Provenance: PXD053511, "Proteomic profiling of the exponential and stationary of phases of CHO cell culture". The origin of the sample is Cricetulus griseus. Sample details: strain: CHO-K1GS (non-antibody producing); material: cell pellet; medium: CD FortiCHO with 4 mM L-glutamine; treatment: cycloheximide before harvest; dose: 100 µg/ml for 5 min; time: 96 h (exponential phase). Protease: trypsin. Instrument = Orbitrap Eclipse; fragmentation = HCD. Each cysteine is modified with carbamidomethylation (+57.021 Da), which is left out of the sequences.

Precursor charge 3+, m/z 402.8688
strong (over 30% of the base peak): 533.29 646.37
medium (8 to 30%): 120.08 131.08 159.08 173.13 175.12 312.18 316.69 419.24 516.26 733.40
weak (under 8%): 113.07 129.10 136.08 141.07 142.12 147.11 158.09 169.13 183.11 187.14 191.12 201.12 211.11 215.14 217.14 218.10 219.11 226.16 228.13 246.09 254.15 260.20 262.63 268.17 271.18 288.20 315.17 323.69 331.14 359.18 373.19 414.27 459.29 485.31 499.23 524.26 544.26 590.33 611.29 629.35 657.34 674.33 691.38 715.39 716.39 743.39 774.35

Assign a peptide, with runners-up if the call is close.
1) FATLYSPDHR - 0.99

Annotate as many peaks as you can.
ion	m/z
y1	175.12
y2	312.18
y4	524.26
y4++	262.63
y5	611.29
y6	774.35
b2	219.11
y1-NH3	158.09
a2	191.12
imm F	120.08
imm Y	136.08
Probable second peptide in the scan: ASINMLR, charge 2, m/z 402.72; its peaks: b2 159.08, y2 288.20, y3 419.24, y4 533.29, y5 646.37, y6 733.40